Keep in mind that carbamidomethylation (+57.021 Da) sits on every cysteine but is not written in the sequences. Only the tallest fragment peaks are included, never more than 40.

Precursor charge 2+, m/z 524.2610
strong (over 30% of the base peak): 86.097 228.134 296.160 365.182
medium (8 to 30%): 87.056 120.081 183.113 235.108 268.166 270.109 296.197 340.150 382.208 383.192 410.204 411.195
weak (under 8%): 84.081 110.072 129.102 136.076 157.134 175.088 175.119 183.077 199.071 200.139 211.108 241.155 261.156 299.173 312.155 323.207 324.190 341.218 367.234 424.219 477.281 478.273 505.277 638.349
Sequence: DFFTLYNK
Posterior probability: 90%
Close rivals: nothing close
Mods: none
Precursor error: +0.1 ppm
Intensity explained: 32%
Cleavages seen: 3 of 7
Source protein: Mitochondrial import inner membrane translocase subunit Tim10B (Tim9b, Q9Y0V3)
Measured neutral mass: 1046.507 Da
Order taken from the database: D1-F3, T4-L5, N7-K8
Fragment ions:
imm(K-NH3): 84.081
imm(L/I): 86.097
imm(N): 87.056
imm(F): 120.081
y1-H2O: 129.102
imm(Y): 136.076
a2: 235.108
y2: 261.156
y3: 424.219
y5: 638.349

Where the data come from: The material is from Drosophila melanogaster. Sample details: material: flight muscle. Protease used: trypsin. Run on Q Exactive HF, fragmented with HCD.